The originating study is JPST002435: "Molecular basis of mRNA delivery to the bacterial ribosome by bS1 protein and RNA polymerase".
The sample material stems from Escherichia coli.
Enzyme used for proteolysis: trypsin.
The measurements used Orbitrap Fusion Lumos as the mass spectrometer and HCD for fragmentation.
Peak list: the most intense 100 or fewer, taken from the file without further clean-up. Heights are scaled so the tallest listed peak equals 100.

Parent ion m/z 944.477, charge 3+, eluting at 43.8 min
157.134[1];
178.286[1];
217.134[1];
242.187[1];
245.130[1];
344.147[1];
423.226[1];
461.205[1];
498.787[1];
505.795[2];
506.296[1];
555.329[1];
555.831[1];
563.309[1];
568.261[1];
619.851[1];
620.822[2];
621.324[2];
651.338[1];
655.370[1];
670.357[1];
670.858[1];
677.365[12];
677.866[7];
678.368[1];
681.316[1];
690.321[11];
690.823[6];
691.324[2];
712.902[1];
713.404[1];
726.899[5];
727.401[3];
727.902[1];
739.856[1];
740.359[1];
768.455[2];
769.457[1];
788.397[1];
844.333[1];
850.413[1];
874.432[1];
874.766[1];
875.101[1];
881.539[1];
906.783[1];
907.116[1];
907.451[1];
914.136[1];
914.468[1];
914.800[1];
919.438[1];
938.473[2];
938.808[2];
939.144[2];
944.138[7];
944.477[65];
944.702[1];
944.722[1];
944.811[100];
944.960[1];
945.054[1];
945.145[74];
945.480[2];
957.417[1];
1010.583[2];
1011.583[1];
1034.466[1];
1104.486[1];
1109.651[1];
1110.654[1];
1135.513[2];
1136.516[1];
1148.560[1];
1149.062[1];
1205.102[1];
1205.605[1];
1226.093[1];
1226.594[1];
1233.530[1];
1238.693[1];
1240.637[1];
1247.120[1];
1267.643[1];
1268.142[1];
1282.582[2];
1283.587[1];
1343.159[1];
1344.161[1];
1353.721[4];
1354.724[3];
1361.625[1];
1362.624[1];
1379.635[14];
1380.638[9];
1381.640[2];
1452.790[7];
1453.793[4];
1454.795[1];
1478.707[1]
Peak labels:
y3: 423.226
y5: 651.338
y6: 788.397
y7: 919.438
y8: 1034.466
y9: 1135.513
y9(2+): 568.261
y10: 1282.582
y11: 1379.635
y11(2+): 690.321
y12: 1478.707
y12(2+): 739.856
y20(2+): 1226.093
y22(3+): 874.432
y23(3+): 906.783
b6: 655.370
b7: 768.455
b8: 881.539
b9: 1010.583
b9(2+): 505.795
b10: 1109.651
b10(2+): 555.329
b11: 1238.693
b11(2+): 619.851
b12: 1353.721
b12(2+): 677.365
b13: 1452.790
b13(2+): 726.899
b20(2+): 1148.560
b21(2+): 1205.102
b23(2+): 1343.159
y11-18: 1361.625
y11-18(2+): 681.316
precursor-18(3+): 938.473
precursor(3+): 944.477
internal PF-28: 217.134
internal PF: 245.130
internal VED: 344.147
internal PFTD: 461.205
b9(2+) isotope: 506.296
b10(2+) isotope: 555.831
b12(2+) isotope: 677.866
b12(2+) 2nd isotope: 678.368
y11(2+) isotope: 690.823
y11(2+) 2nd isotope: 691.324
b13(2+) isotope: 727.401
b13(2+) 2nd isotope: 727.902
y12(2+) isotope: 740.359
b7 isotope: 769.457
y22(3+) isotope: 874.766
y22(3+) 2nd isotope: 875.101
y23(3+) isotope: 907.116
y23(3+) 2nd isotope: 907.451
precursor-18(3+) isotope: 938.808
precursor-18(3+) 2nd isotope: 939.144
precursor(3+) isotope: 944.811
precursor(3+) 2nd isotope: 945.145
precursor(3+) 3rd isotope: 945.480
b9 isotope: 1011.583
b10 isotope: 1110.654
y9 isotope: 1136.516
b20(2+) isotope: 1149.062
b21(2+) isotope: 1205.605
y20(2+) isotope: 1226.594
y10 isotope: 1283.587
b12 isotope: 1354.724
y11-18 isotope: 1362.624
y11 isotope: 1380.638
y11 2nd isotope: 1381.640
b13 isotope: 1453.793
b13 2nd isotope: 1454.795
Rank 1: IPGIHHILEVEDVPFTDMHDIFEK, probability 0.99
Chemical formula: C130H195N31O38S; Matched intensity: 92%; Bond coverage: 20 of 23; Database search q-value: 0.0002; Protein's organism: Escherichia coli; Residues whose order the peaks leave open: G3-I4, F22-E23